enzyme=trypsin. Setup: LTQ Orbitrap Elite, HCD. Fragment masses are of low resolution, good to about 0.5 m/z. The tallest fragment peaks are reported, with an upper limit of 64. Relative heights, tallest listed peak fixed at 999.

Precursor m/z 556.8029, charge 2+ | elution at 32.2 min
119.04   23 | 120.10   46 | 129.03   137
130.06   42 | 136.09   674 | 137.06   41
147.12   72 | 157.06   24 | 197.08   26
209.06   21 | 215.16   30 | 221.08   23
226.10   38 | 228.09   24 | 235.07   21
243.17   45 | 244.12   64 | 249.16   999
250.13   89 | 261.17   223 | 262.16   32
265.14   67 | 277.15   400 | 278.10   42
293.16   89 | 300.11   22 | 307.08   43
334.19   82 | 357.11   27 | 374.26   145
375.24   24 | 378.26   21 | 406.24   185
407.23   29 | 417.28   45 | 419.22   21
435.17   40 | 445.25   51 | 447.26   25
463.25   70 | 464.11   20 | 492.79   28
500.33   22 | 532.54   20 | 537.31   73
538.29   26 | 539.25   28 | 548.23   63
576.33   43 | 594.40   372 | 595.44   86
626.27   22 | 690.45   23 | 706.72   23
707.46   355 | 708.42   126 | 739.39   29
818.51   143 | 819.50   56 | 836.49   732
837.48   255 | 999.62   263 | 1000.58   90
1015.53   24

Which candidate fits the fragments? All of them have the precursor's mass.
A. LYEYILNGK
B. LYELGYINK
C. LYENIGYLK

Best fit: B
Ion types: b and y; matched: 8 for A, 14 for B and 9 for C.

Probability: 99%
Peak annotations: y1-18 (129.03) | Y immonium (136.09) | y1 (147.12) | y2-18 (243.17) | y2-17 (244.12) | a2 (249.16) | y2 (261.17) | b2 (277.15) | y3 (374.26) | y3 13C (375.24) | a3 (378.26) | b3 (406.24) | b3 13C (407.23) | y8^2 (500.33) | y4 (537.31) | y4 13C (538.29) | b5 (576.33) | y5 (594.40) | y5 13C (595.44) | y6-17 (690.45) | y6 (707.46) | y6 13C (708.42) | b6 (739.39) | y7-18 (818.51) | y7 (836.49) | y7 13C (837.48) | y8 (999.62) | y8 13C (1000.58)